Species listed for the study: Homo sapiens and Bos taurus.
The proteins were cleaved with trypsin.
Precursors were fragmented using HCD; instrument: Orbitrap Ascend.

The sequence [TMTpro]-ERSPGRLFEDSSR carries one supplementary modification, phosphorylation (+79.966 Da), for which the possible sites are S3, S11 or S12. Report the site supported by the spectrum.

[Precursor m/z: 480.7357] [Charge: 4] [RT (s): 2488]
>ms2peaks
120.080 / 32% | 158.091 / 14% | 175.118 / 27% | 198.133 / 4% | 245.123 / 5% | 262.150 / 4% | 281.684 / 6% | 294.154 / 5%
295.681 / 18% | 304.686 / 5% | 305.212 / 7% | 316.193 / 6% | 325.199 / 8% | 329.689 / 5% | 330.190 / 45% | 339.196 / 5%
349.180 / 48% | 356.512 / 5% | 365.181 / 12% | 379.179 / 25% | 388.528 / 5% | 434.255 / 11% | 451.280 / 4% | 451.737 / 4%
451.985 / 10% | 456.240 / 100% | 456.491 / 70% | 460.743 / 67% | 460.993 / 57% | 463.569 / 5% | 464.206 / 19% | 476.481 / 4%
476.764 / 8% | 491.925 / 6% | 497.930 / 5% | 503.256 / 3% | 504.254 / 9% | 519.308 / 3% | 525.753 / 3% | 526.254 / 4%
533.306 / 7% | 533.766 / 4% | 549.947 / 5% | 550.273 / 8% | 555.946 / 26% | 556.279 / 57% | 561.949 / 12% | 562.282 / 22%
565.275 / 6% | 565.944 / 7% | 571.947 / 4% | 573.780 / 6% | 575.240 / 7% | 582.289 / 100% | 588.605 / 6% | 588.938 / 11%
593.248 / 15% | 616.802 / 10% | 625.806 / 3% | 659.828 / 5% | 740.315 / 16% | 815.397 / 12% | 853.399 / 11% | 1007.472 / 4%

The site that agrees with y3 at 349.180, b3(2+) at 379.179 and y10(2+) at 582.289 is S3 and not S11. What is seen for y3 at 349.180, b3(2+) at 379.179 and y10(2+) at 582.289 fits S3 and does not fit S12. The modification lies on S3, hence [TMTpro]-ERS[Phospho]PGRLFEDSSR.

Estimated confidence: 0.99
Peak identities: 120.080: imm(F) | 158.091: y1-NH3 | 175.118: y1 | 245.123: y2-NH3 | 262.150: y2 | 295.681: b2(2+) | 305.212: whole tag | 330.190: b3-H3PO4(2+) | 349.180: y3 | 356.512: b6(3+) | 379.179: b3(2+) | 388.528: y10(3+) | 434.255: b1 | 456.240: p-H3PO4(4+) | 456.491: p-H3PO4(4+)+i | 464.206: y4 | 476.481: p-NH3(4+) | 525.753: b6-NH3(2+) | 526.254: b6-NH3(2+)+i | 533.766: y9(2+) | 573.780: y10-NH3(2+) | 575.240: y5-H2O | 582.289: y10(2+) | 593.248: y5 | 616.802: y11-H3PO4(2+) | 740.315: y6 | 853.399: y7